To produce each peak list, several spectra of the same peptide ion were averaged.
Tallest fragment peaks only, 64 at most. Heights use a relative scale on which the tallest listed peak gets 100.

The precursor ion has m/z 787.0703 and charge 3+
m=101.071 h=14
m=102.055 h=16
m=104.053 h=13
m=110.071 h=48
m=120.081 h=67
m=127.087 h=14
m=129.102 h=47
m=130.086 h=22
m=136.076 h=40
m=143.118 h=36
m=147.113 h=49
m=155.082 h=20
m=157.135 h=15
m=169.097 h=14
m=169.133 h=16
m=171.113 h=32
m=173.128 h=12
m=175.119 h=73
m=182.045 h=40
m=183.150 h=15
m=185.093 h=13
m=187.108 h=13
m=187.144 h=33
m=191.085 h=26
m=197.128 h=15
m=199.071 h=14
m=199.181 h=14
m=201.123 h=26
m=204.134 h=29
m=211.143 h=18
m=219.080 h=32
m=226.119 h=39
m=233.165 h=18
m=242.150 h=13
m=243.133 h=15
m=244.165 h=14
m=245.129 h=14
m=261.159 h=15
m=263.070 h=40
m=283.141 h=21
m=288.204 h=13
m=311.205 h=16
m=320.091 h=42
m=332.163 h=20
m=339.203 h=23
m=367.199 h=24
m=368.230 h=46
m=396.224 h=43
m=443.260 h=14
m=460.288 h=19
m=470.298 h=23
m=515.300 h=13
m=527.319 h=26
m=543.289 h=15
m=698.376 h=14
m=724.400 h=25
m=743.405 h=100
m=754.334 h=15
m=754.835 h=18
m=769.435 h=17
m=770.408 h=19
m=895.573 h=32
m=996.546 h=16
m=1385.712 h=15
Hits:
- DM[Oxidation]GITLLDVNFQAARPPEEVK | 0.90
Bonds covered: 6 of 20
Protein: Modulator of FtsH protease HflK (hflK, P0ABC7)
Location: 228-248
Residues the ladder does not order: D1-M2, I4-V9, N10-Q12, A13-R15, P16-V20
What each peak is:
m=101.071 h=14 [Q immonium]
m=102.055 h=16 [E immonium]
m=104.053 h=13 [M immonium]
m=110.071 h=48 [?]
m=120.081 h=67 [F immonium]
m=127.087 h=14 [?]
m=129.102 h=47 [y1-H2O]
m=130.086 h=22 [y1-NH3]
m=136.076 h=40 [?]
m=143.118 h=36 [?]
m=147.113 h=49 [y1]
m=155.082 h=20 [?]
m=157.135 h=15 [?]
m=169.097 h=14 [?]
m=169.133 h=16 [?]
m=171.113 h=32 [?]
m=173.128 h=12 [?]
m=175.119 h=73 [?]
m=182.045 h=40 [?]
m=183.150 h=15 [?]
m=185.093 h=13 [?]
m=187.108 h=13 [?]
m=187.144 h=33 [?]
m=191.085 h=26 [?]
m=197.128 h=15 [?]
m=199.071 h=14 [b2-CH4SO]
m=199.181 h=14 [?]
m=201.123 h=26 [?]
m=204.134 h=29 [?]
m=211.143 h=18 [?]
m=219.080 h=32 [?]
m=226.119 h=39 [?]
m=233.165 h=18 [?]
m=242.150 h=13 [?]
m=243.133 h=15 [?]
m=244.165 h=14 [?]
m=245.129 h=14 [?]
m=261.159 h=15 [?]
m=263.070 h=40 [b2]
m=283.141 h=21 [?]
m=288.204 h=13 [?]
m=311.205 h=16 [?]
m=320.091 h=42 [b3]
m=332.163 h=20 [?]
m=339.203 h=23 [?]
m=367.199 h=24 [?]
m=368.230 h=46 [?]
m=396.224 h=43 [?]
m=443.260 h=14 [?]
m=460.288 h=19 [?]
m=470.298 h=23 [?]
m=515.300 h=13 [?]
m=527.319 h=26 [?]
m=543.289 h=15 [?]
m=698.376 h=14 [y6]
m=724.400 h=25 [?]
m=743.405 h=100 [?]
m=754.334 h=15 [?]
m=754.835 h=18 [?]
m=769.435 h=17 [?]
m=770.408 h=19 [?]
m=895.573 h=32 [?]
m=996.546 h=16 [y9]
m=1385.712 h=15 [y12]

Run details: Organism of origin: Escherichia coli. The experiment used HCD for fragmentation.